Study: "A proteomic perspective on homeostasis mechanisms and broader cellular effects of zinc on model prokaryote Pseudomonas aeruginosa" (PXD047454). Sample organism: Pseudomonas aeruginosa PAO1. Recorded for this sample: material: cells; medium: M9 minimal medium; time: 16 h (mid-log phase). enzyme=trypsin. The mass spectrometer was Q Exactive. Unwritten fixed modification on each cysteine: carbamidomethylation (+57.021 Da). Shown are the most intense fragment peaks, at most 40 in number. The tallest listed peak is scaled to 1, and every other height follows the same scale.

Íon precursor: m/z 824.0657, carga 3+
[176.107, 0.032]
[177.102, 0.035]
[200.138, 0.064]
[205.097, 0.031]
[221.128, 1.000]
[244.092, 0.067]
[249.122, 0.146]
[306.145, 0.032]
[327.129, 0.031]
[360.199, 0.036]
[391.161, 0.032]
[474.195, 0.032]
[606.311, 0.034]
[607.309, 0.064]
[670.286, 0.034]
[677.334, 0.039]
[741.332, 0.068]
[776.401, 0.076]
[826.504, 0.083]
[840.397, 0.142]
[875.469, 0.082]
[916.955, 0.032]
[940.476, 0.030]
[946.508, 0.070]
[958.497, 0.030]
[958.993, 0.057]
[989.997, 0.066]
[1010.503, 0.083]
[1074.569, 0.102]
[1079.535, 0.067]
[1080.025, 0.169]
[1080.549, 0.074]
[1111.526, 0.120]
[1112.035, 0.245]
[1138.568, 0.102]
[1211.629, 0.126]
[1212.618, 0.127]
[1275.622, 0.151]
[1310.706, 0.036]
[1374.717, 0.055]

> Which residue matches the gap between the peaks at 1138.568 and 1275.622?
Observed difference: 137.054. Matching residue: histidine (H). Residue mass: 137.059.

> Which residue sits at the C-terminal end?
Arginine, symbol R.

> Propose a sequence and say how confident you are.
TFGGEFNETLVHQAVVAYM[Oxidation]AGGR, 99%

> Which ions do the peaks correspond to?
y4	360.199
y6	670.286
y7	741.332
y8	840.397
y10	1010.503
y11	1138.568
y12	1275.622
y13	1374.717
y18++	989.997
y21++	1111.526
b2	249.122
b3	306.145
y7-CH4SO	677.334
y8-CH4SO	776.401
y9-CH4SO	875.469
y10-CH4SO	946.508
y11-CH4SO	1074.569
y12-CH4SO	1211.629
y21-CH4SO++	1079.535
b5-H2O	474.195
a2	221.128
int(FG-CO)	177.102
int(FG)	205.097
int(NE)	244.092
int(EFN)	391.161
y21++ isotope	1112.035

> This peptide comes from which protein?
Large ribosomal subunit protein uL4 (rplD, Q9HWD6), residues 17 to 39.

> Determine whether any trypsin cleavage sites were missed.
Missed cleavages: none.

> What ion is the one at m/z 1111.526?
The ion observed at m/z 1111.526 is y21++. It represents the last 21 residues (GGEFNETLVHQAVVAYMAGGR), charge 2+.

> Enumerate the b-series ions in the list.
b2 and b3.